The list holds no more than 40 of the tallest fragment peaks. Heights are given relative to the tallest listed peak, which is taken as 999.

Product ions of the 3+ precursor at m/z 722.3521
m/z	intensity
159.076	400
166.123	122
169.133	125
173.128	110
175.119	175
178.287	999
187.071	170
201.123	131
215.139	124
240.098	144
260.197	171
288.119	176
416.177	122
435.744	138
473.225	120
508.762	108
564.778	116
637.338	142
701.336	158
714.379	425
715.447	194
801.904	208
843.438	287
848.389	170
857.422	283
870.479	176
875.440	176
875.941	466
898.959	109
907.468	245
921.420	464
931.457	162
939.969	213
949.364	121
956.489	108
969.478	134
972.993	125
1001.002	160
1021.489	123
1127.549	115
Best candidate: TGEQFERPVTVGYMYM[+15.9949]LK [more likely than not]; else TGEQFERPVTVGYM[+15.9949]YMLK [less likely]
Source protein: DNA-directed RNA polymerase subunit beta (rpoB, P0A8V4); Residues: 1217-1234; Organism: Escherichia coli; Measured neutral mass: 2164.034 Da
Annotated peaks, taking the likeliest candidate:
921.420,y7
159.076,b2
843.438,y14-64^2+
857.422,y7-64
801.904,y13^2+
288.119,b3
875.440,y14^2+
260.197,y2
848.389,b7
701.336,y5
637.338,y5-64
416.177,b4
473.225,b8^2+
1127.549,b10-18
956.489,y8-64

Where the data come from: Sample from Escherichia coli. Conditions of this sample: run type: fraction series; strain: K12; material: affinity pull-down eluate from cell lysate; genotype: SPA-tagged nusG; treatment: anti-FLAG pull-down, bait NusG; extract: sulfo-SDA crosslinked tryptic peptides, peptide size exclusion fraction; fraction: SEC fraction 07. The proteins underwent trypsin digestion. The measurements were made on Orbitrap Fusion Lumos.